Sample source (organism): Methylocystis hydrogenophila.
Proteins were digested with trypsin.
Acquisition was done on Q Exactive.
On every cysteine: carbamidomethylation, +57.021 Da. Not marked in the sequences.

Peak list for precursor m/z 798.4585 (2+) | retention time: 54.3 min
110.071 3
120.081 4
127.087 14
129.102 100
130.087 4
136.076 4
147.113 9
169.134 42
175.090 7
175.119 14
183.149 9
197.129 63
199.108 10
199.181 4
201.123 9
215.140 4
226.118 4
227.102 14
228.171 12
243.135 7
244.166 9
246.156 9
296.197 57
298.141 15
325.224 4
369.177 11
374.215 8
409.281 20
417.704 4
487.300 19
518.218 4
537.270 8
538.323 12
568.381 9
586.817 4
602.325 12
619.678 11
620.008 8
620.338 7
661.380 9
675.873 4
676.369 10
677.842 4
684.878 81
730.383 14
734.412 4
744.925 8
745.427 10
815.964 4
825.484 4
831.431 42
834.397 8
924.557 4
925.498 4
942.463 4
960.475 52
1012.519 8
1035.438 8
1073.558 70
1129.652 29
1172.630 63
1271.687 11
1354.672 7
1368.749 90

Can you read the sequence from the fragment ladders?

Precursor: m/z 798.4585; charge: 2+; neutral mass: 1594.902 Da.

y-ion ladder, read starting at the C-terminus, from H2O plus a proton (19.018):
y1 175.119: +156.101 = R
y2 246.156: +71.037 = A
y3 374.215: +128.059 = Q
y4 487.300: +113.085 = L/I
y5 602.325: +115.025 = D
y6 730.383: +128.058 = Q
y7 831.431: +101.048 = T
y8 960.475: +129.044 = E
y9 1073.558: +113.083 = L/I
y10 1172.630: +99.072 = V
y11 1271.687: +99.057 = V
y12 1368.749: +97.062 = P
Delta mass, final y ion to intact peptide (MH+): 227.16 = a gap that could be K + V

Beginning at a proton (1.007), read the b ions from the N-terminus:
b2 228.171: +227.164 = a gap that could be K + V
b3 325.224: +97.053 = P

So far the sequence reads {227.164}PVVLETQDLQAR, with masses in place of the unread parts. L is written for L/I.

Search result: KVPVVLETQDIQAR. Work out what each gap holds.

227.164 = KV (calculated 227.163)
Its calculated mass is 1594.904 Da, and the precursor gives 1594.902.

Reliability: 99%
Fragment annotation: 169.134 = int. VP-CO, 175.119 = y1, 197.129 = int. VP, 215.140 = int. LE-CO, 228.171 = b2, 243.135 = int. LE, 246.156 = y2, 296.197 = int. VPV, 325.224 = b3, 374.215 = y3, 409.281 = int. PVVL, 487.300 = y4, 538.323 = int. PVVLE, 586.817 = y10++, 602.325 = y5, 676.369 = y12-NH3++, 684.878 = y12++, 730.383 = y6, 734.412 = y13++, 831.431 = y7, 942.463 = y8-H2O, 960.475 = y8, 1073.558 = y9, 1172.630 = y10, 1271.687 = y11, 1368.749 = y12